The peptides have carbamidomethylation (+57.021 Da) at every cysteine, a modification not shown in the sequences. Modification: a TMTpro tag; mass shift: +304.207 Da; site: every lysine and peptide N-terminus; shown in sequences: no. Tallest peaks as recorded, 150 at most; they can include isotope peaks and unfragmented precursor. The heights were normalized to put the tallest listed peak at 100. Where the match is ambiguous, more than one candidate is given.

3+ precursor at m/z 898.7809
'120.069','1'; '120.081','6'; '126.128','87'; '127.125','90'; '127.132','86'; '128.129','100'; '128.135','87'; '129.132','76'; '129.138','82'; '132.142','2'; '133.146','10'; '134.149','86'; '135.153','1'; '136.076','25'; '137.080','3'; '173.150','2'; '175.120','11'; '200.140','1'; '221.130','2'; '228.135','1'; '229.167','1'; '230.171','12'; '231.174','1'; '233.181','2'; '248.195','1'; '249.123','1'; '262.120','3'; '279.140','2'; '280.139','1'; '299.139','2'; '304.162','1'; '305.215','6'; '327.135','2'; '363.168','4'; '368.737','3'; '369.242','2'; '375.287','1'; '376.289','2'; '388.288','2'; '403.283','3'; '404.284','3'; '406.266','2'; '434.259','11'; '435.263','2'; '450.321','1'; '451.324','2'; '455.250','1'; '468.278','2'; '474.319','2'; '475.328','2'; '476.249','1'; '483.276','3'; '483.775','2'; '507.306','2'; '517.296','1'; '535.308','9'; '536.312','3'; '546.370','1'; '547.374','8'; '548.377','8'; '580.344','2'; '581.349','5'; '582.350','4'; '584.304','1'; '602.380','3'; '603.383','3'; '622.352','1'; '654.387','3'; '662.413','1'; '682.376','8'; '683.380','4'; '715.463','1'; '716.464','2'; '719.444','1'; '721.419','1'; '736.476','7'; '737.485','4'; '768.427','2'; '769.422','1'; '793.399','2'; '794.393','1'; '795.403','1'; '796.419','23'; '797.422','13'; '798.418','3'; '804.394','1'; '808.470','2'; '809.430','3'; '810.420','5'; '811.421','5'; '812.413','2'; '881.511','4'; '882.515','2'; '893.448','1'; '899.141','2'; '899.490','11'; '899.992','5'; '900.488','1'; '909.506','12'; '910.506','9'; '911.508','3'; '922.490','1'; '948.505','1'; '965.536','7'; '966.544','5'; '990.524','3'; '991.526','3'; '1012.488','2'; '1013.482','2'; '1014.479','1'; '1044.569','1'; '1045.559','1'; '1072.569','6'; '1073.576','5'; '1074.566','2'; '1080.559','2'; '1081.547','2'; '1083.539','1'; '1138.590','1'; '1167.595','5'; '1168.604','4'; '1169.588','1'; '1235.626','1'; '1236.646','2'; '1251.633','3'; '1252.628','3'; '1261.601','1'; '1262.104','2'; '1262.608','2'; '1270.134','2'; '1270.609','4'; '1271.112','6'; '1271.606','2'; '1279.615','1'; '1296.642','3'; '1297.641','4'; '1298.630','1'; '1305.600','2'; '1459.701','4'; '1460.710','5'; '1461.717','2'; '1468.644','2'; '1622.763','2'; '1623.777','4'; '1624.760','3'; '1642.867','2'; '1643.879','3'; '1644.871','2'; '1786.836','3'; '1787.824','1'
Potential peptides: {"ETFNLYYYESDNDKER": 0.99}
Formula: C108[13C]14H178N24[15N]4O40 | Calculated mass: 2693.3106 Da | Bonds covered: 14 of 15 | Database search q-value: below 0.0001 | Organism: Mus musculus
Ions assigned:
120.081 → imm(F)
126.128 → reporter
127.125 → reporter
127.132 → reporter
128.129 → reporter
128.135 → reporter
129.132 → reporter
129.138 → reporter
132.142 → reporter
133.146 → reporter
134.149 → reporter
135.153 → reporter
136.076 → imm(Y)
137.080 → imm(Y) 13C
175.120 → y(1)
200.140 → int. NL-CO
221.130 → int. TF-CO
228.135 → int. NL
249.123 → int. TF
262.120 → int. FN
299.139 → int. YY-CO
304.162 → y(2)
305.215 → cleaved tag
327.135 → int. YY
363.168 → int. TFN
368.737 → y(3)^2
406.266 → a(1)
434.259 → b(1)
435.263 → b(1) 13C
483.276 → y(5)^2
483.775 → y(5)^2 13C
507.306 → a(2)
517.296 → b(2)-H2O
535.308 → b(2)
536.312 → b(2) 13C
584.304 → y(7)^2
654.387 → a(3)
682.376 → b(3)
683.380 → b(3) 13C
719.444 → y(3)-NH3
736.476 → y(3)
737.485 → y(3) 13C
768.427 → a(4)
796.419 → b(4)
797.422 → b(4) 13C
798.418 → b(4) 13C2
881.511 → a(5)
882.515 → a(5) 13C
909.506 → b(5)
910.506 → b(5) 13C
911.508 → b(5) 13C2
948.505 → y(5)-NH3
965.536 → y(5)
966.544 → y(5) 13C
1044.569 → a(6)
1072.569 → b(6)
1073.576 → b(6) 13C
1080.559 → y(6)
1167.595 → y(7)
1168.604 → y(7) 13C
1235.626 → b(7)
1279.615 → y(8)-NH3
1296.642 → y(8)
1297.641 → y(8) 13C
1459.701 → y(9)
1460.710 → y(9) 13C
1461.717 → y(9) 13C2
1622.763 → y(10)
1623.777 → y(10) 13C

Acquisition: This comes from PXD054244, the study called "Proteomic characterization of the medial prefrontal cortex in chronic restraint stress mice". Sample organism: Mus musculus. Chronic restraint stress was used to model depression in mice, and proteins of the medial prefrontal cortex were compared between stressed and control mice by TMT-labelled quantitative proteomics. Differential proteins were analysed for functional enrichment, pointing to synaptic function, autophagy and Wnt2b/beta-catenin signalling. Digested with trypsin. The measurements were made on Orbitrap Fusion Lumos.